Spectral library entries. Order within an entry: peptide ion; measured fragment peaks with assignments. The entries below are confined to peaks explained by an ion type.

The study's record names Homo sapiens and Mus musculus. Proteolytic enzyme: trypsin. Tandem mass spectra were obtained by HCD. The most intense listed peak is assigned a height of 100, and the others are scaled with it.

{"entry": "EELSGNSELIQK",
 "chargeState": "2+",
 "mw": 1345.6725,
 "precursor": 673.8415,
 "mzs": [129.102, 130.086, 145.060, 147.113, 173.129, 201.124, 231.097, 241.082, 242.151, 257.160, 258.144, 259.092, 275.171, 354.166, 388.256, 441.197, 479.750, 501.340, 630.376, 664.843, 665.333, 717.414, 814.428, 831.458, 870.466, 871.451, 888.481, 957.501, 958.485, 975.510, 1088.591],
 "intensities": [37, 12, 5, 26, 12, 12, 41, 30, 5, 13, 27, 63, 21, 9, 22, 9, 5, 14, 6, 23, 11, 25, 6, 17, 4, 10, 63, 7, 11, 100, 41],
 "ann": ["y1-H2O", "y1-NH3", "SG internal", "y1", "LS-CO internal", "LS internal", "a2", "b2-H2O", "IQ internal", "y2-H2O", "y2-NH3", "b2", "y2", "b3-H2O", "y3", "b4-H2O", "y9-NH3++", "y4", "y5", "precursor-H2O++", "precursor-NH3++", "y6", "y7-NH3", "y7", "y8-H2O", "y8-NH3", "y8", "y9-H2O", "y9-NH3", "y9", "y10"]}
Match confidence: 99%

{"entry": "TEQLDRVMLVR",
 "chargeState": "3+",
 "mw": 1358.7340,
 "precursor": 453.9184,
 "mzs": [158.094, 175.119, 203.103, 213.087, 231.097, 257.162, 274.188, 341.144, 387.241, 444.758, 447.914, 501.299, 518.311, 556.324, 556.818, 565.329, 617.381, 620.845, 629.849, 871.485, 984.567],
 "intensities": [2, 15, 39, 2, 12, 2, 2, 2, 14, 14, 2, 35, 7, 14, 21, 100, 4, 10, 35, 3, 2],
 "ann": ["y1-NH3", "y1", "a2", "b2-H2O", "b2", "y2-NH3", "y2", "b3-H2O", "y6++", "y7++", "precursor-H2O+++", "y8++", "y4", "y9-H2O++", "y9-NH3++", "y9++", "y5", "y10-H2O++", "y10++", "y7-NH3", "y8-NH3"]}
Match confidence: 99%

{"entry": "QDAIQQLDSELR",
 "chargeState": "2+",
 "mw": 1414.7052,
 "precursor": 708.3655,
 "mzs": [175.119, 216.098, 244.093, 288.205, 297.118, 315.129, 411.191, 485.755, 504.277, 619.311, 667.296, 699.358, 732.388, 843.418, 860.449, 894.430, 970.497, 971.481, 988.506, 1101.586, 1172.617, 1287.642],
 "intensities": [33, 15, 33, 17, 14, 54, 10, 11, 33, 34, 10, 72, 30, 15, 67, 10, 18, 58, 100, 29, 31, 13],
 "ann": ["y1", "a2", "b2", "y2", "b3-H2O", "b3", "b4-NH3", "y8-H2O++", "y4", "y5", "b6-NH3", "precursor-H2O++", "y6", "y7-NH3", "y7", "b8-H2O", "y8-H2O", "y8-NH3", "y8", "y9", "y10", "y11"]}
Match confidence: 90%

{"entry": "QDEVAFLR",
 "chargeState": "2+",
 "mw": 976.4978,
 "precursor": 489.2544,
 "mzs": [120.081, 175.119, 226.082, 227.064, 271.176, 288.201, 356.108, 435.272, 480.250, 506.308, 605.378, 734.419, 849.443],
 "intensities": [100, 16, 5, 4, 3, 5, 5, 9, 21, 26, 10, 10, 7],
 "ann": ["imm F", "y1", "b2-H2O", "b2-NH3", "y2-NH3", "y2", "b3-NH3", "y3", "precursor-H2O++", "y4", "y5", "y6", "y7"]}
Match confidence: 99%

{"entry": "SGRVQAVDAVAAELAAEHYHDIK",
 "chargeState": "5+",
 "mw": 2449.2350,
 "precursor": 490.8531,
 "mzs": [110.071, 115.087, 129.102, 130.086, 136.076, 143.082, 143.118, 147.113, 159.076, 171.113, 187.071, 201.088, 260.197, 286.138, 375.228, 407.214, 442.735, 506.746, 528.292, 542.261, 598.806, 599.321, 654.327, 663.329, 698.847, 734.370, 812.409, 813.422, 884.459, 1012.485, 1083.525],
 "intensities": [33, 26, 84, 51, 70, 20, 35, 100, 20, 28, 25, 26, 70, 31, 17, 53, 39, 23, 22, 42, 37, 57, 20, 21, 30, 24, 18, 62, 78, 22, 26],
 "ann": ["imm H", "AA-CO internal", "y1-H2O", "y1-NH3", "imm Y", "AA internal", "AV-CO internal", "y1", "DA-CO internal", "AV internal", "DA internal", "AE internal", "y2", "AVD internal", "y3", "b8++", "b9++", "y8++", "b5", "y9++", "y10++", "b6", "y11-H2O++", "y11++", "y12++", "y13++", "y6", "b8", "b9", "y8", "y9"]}
Match confidence: 99%